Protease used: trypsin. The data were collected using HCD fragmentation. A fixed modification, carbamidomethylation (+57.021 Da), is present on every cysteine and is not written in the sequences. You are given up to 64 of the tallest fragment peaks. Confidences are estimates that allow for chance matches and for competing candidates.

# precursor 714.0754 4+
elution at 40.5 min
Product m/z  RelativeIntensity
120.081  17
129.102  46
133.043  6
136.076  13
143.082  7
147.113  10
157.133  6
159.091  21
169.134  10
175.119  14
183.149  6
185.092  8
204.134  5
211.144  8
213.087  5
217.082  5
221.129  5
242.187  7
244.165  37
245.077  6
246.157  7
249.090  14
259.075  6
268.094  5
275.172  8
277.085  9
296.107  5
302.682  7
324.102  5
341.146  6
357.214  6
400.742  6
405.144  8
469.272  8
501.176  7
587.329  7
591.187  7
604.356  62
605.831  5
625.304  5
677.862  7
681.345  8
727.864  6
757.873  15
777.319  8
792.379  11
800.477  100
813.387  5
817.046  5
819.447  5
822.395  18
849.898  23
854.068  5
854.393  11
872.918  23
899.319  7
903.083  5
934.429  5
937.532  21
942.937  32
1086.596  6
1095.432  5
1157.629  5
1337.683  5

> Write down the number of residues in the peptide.
Residue count: 22.

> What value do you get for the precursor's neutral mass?
M = (m/z − 1.00728) × 4 = 2852.272 Da.

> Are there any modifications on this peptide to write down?
Reportable modification: yes; oxidation on M1.

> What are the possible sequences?
#1 M[+15.9949]EQCYLKWDEDECIHPVPGKFR - almost certain

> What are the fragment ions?
120.081 Imm-F | 133.043 Imm-C(cam) | 136.076 Imm-Y | 159.091 Imm-W | 175.119 y(1) | 213.087 b(2)-CH4SO | 217.082 int. DE-CO | 242.187 int. LK | 245.077 int. DE | 249.090 a(2) | 259.075 b(2)-H2O | 277.085 b(2) | 296.107 int. CY-CO | 302.682 y(5)++ | 324.102 int. CY | 341.146 b(3)-CH4SO | 400.742 y(7)++ | 405.144 b(3) | 469.272 y(8)++ | 501.176 b(4)-CH4SO | 587.329 y(5)-NH3 | 604.356 y(5) | 605.831 y(10)++ | 727.864 y(12)++ | 777.319 b(6)-CH4SO | 792.379 y(13)++ | 800.477 y(7) | 817.046 y(19)+++ | 849.898 y(14)++ | 934.429 y(15)-NH3++ | 937.532 y(8) | 942.937 y(15)++

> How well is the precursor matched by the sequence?
We calculate m/z 714.0753, so the error is +0.2 ppm.